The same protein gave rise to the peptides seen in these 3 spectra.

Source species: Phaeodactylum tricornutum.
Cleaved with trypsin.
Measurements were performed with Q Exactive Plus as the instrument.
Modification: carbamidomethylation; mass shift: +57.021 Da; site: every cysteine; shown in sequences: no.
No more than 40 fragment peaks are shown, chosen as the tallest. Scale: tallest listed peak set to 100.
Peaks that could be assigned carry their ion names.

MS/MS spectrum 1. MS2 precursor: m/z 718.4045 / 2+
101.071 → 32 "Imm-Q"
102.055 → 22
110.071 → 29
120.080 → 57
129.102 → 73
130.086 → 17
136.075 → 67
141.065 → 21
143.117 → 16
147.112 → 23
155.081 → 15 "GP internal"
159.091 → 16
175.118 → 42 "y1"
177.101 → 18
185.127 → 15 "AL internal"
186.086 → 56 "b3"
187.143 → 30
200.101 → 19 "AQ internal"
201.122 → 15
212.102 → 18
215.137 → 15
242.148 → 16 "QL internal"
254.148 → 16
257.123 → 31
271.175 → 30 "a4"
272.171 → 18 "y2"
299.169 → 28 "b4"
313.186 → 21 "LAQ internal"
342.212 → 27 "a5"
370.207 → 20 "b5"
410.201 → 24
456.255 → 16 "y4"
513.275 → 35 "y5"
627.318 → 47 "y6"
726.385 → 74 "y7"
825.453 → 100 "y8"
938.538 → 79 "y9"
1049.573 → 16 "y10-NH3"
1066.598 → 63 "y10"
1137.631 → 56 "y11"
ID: GGALAQLVVNGPSPR
Reliability: 0.99

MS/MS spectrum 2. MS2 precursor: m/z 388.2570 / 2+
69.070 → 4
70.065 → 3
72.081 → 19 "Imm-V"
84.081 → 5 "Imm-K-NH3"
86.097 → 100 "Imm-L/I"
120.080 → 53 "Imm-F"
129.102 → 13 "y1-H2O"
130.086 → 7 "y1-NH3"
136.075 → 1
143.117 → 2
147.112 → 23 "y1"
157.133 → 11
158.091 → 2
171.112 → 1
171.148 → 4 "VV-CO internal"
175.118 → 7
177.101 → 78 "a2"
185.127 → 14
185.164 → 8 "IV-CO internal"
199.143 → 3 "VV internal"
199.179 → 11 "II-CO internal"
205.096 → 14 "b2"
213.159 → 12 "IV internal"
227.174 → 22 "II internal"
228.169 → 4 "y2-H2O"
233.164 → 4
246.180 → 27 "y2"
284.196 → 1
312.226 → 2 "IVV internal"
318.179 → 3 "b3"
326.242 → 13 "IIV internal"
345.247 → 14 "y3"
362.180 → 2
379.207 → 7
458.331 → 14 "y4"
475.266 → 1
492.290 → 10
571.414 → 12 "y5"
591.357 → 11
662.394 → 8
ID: GFIIVVK
Reliability: 0.99

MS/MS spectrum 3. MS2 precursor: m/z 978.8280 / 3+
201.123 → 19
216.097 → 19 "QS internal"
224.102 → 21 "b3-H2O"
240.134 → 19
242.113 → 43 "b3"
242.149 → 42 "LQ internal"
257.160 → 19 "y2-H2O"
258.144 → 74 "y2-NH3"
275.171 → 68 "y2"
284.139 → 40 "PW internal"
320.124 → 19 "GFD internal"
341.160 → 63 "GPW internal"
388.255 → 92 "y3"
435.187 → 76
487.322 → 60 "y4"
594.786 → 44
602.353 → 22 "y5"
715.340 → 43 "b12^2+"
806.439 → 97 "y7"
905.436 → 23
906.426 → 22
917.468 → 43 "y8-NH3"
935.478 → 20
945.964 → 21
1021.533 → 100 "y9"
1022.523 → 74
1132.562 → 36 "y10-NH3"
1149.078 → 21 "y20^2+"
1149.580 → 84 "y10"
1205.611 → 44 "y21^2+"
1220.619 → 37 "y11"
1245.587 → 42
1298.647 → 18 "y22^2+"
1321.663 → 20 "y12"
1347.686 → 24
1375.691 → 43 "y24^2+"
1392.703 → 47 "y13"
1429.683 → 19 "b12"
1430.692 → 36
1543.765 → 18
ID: SPGPWIDYLRDEIATAQSQGFDVLQK
Reliability: 0.99

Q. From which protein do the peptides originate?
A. Protein LOW PSII ACCUMULATION 1, chloroplastic (PHATRDRAFT_46317, B7G0T5).

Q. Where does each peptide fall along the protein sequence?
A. GGALAQLVVNGPSPR (207-221), SPGPWIDYLRDEIATAQSQGFDVLQK (319-344), GFIIVVK (345-351).

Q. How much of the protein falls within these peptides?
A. 48 of 395 residues; coverage 12%.